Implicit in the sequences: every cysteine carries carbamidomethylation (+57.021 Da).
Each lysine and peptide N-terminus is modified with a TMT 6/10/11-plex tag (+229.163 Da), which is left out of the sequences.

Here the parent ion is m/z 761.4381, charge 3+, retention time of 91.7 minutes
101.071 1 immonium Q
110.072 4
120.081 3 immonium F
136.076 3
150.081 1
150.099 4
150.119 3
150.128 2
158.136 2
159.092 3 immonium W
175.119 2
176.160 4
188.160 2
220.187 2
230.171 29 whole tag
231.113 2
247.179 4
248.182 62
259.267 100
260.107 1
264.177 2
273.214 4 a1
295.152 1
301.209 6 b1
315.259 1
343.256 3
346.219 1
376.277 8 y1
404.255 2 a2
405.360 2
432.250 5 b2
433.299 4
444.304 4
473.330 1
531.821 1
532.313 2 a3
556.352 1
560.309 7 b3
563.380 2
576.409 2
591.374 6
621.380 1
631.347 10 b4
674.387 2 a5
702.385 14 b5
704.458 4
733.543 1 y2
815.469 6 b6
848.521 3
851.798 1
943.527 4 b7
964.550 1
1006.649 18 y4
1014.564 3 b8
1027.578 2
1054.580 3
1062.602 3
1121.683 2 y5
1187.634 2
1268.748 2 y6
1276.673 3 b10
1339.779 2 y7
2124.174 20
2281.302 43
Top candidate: AMQAALQAFDSWKK, confident, 99%
Molecular formula: C96[13C]12H171N22[15N]3O26S | Mass error: +2.8 ppm | Matched intensity: 30% | Cleavages seen: 12 of 13 | From protein: 1-pyrroline-5-carboxylate dehydrogenase (rocA, P39634) | Position in protein: 78-91 | Order not shown by the fragments: S11-W12

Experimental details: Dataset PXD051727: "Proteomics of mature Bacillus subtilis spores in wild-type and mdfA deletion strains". Source species: Bacillus subtilis PY79. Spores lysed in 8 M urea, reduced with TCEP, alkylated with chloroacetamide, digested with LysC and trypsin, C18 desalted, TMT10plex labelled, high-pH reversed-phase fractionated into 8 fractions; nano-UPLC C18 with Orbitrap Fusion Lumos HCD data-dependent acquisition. Conditions of this sample: strain: PY79; material: mature spores; extract: high pH reversed-phase peptide fraction; fraction: 8. Proteolytic enzyme: trypsin.